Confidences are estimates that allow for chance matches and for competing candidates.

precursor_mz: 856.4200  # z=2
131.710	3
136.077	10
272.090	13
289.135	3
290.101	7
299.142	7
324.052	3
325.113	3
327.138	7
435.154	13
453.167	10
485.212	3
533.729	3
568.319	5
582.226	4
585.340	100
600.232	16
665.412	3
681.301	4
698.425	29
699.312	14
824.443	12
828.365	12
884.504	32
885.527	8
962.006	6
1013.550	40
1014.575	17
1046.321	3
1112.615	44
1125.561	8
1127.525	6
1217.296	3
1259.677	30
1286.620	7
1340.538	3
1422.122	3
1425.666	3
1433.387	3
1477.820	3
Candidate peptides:
#1 N[Deamidated]SSYFVEWIPNNIK, probability 99%
Calculated monoisotopic mass: 1710.8253 Da; Mass error: +0.1 ppm; Explained intensity: 78%
Labelled peaks:
Y immonium: 136.077
b3-H2O: 272.090
b3: 290.101
b4-H2O: 435.154
b4: 453.167
int SSYF: 485.212
y5-NH3: 568.319
b5-H2O: 582.226
y5: 585.340
b5: 600.232
b6-H2O: 681.301
y6: 698.425
b6: 699.312
b7: 828.365
y7: 884.504
y8: 1013.550
y9: 1112.615
b9: 1127.525
y10: 1259.677

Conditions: Sample from Diplonema papillatum. Sample conditions: strain: ATCC 50162; material: cells; medium: ocean salt medium with 1% horse serum and 0.04% yeast extract; time: late exponential phase. Digestion was done with trypsin. What were the spectra measured on? LTQ Orbitrap Elite. Processing: isotope clusters collapsed and converted to charge 1; other peaks left as measured.